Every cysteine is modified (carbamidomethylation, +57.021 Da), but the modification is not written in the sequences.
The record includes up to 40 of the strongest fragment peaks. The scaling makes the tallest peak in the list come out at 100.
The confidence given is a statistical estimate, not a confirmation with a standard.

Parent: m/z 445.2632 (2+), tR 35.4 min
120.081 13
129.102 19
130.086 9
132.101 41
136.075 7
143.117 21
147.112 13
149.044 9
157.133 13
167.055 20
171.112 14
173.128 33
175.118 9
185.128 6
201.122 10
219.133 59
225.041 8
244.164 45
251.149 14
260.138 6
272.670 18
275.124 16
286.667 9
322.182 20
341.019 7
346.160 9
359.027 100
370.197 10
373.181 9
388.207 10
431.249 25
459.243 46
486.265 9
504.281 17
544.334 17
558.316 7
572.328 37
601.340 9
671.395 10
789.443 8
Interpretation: LAHHLVSL
Estimated confidence: 95%
Also possible: none close
Modifications: none | Molecular formula: C41H68N12O10 | Calculated mass: 888.5181 Da | Explained intensity: 41% | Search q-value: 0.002 | Observed mass: 888.512 Da | Residues the ladder does not order: L1-A2
Annotation:
120.081 13 ?
129.102 19 ?
130.086 9 ?
132.101 41 y1
136.075 7 ?
143.117 21 ?
147.112 13 ?
149.044 9 ?
157.133 13 a2
167.055 20 ?
171.112 14 ?
173.128 33 ?
175.118 9 ?
185.128 6 b2
201.122 10 y2-H2O
219.133 59 y2
225.041 8 ?
244.164 45 ?
251.149 14 ?
260.138 6 ?
272.670 18 ?
275.124 16 ?
286.667 9 b5++
322.182 20 b3
341.019 7 ?
346.160 9 internal AHH
359.027 100 ?
370.197 10 ?
373.181 9 ?
388.207 10 internal HHL
431.249 25 a4
459.243 46 b4
486.265 9 ?
504.281 17 ?
544.334 17 a5
558.316 7 ?
572.328 37 b5
601.340 9 ?
671.395 10 b6
789.443 8 ?

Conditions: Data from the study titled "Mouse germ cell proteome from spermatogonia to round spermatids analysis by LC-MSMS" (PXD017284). In terms of species, the sample is from Mus musculus. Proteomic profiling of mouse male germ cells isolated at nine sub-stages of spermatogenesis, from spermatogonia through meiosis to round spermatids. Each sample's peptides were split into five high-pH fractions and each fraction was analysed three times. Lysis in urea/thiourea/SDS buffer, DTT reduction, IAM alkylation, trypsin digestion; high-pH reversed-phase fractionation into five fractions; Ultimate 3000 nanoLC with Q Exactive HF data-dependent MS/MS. Sample details: material: male germ cells; fraction: fraction 4. Protein cleavage by trypsin. These are HCD spectra acquired on Q Exactive HF.